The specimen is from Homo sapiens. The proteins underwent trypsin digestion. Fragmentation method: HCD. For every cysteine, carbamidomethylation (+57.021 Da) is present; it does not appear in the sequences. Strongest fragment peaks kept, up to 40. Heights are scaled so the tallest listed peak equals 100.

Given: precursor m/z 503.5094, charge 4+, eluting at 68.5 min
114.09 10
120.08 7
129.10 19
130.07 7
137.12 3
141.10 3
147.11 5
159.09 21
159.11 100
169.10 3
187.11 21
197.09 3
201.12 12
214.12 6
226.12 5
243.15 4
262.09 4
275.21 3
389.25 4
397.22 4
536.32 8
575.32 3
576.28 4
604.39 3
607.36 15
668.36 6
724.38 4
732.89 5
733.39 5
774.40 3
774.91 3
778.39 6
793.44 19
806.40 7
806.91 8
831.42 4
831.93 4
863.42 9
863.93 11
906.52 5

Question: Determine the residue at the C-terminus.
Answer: That is lysine (K).

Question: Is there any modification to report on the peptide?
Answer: Yes. Mods: oxidation on M5.

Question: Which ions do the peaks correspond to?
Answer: a2 159.11, b2 187.11, Imm-W 159.09, y1-H2O 129.10, y6 793.44, y5 607.36, y13++ M+1 863.93, y13++ 863.42, y12++ M+1 806.91, y4 536.32, Imm-F 120.08, y12++ 806.40, y10++ 668.36, internal VN 214.12, y11++ M+1 733.39, y11++ 732.89, y7 906.52, y1 147.11, y3 389.25, internal NK 243.15, y13-CH4SO++ M+1 831.93, y6++ 397.22, y13-CH4SO++ 831.42, y11-NH3++ 724.38, internal NM[Oxidation] 262.09, y2 275.21, y12-CH4SO++ M+1 774.91, b2-H2O 169.10, y12-CH4SO++ 774.40, y9++ 575.32

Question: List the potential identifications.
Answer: SVVNM[Oxidation]EWDKIWAFNKK (0.99)

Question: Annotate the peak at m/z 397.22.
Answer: m/z 397.22 is due to y6++, that is, the last 6 residues (WAFNKK), charge 2+.